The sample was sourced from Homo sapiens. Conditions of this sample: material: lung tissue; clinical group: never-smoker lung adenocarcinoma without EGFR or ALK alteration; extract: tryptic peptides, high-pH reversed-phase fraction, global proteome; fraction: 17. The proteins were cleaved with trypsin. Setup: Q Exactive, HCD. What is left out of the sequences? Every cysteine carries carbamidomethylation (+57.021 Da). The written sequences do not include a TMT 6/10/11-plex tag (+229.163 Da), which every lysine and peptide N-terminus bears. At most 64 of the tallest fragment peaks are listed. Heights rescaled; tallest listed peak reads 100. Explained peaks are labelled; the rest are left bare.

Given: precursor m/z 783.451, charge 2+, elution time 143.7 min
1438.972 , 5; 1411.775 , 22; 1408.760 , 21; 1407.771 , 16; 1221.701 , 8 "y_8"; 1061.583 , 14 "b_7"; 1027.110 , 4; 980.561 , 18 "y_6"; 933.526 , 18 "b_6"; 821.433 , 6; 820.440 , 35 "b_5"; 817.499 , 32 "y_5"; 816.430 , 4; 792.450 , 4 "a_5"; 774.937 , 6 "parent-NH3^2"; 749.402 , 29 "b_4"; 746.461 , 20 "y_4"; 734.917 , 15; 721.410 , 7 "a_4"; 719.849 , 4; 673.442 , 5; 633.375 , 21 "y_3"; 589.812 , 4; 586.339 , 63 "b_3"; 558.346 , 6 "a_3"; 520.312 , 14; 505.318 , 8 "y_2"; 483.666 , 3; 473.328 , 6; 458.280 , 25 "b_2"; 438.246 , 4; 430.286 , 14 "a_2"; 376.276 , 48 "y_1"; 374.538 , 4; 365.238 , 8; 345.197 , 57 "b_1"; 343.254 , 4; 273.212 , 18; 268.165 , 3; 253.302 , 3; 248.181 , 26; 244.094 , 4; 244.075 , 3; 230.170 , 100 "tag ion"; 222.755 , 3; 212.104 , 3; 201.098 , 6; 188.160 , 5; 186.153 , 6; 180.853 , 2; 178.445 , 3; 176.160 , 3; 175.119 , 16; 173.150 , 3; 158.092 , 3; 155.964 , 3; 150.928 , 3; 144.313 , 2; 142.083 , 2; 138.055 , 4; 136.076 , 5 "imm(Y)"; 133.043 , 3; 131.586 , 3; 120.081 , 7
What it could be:
- DLQYALQEK (confidence 99%)
Monoisotopic mass: 1564.8867 Da
Bond coverage: 8 of 8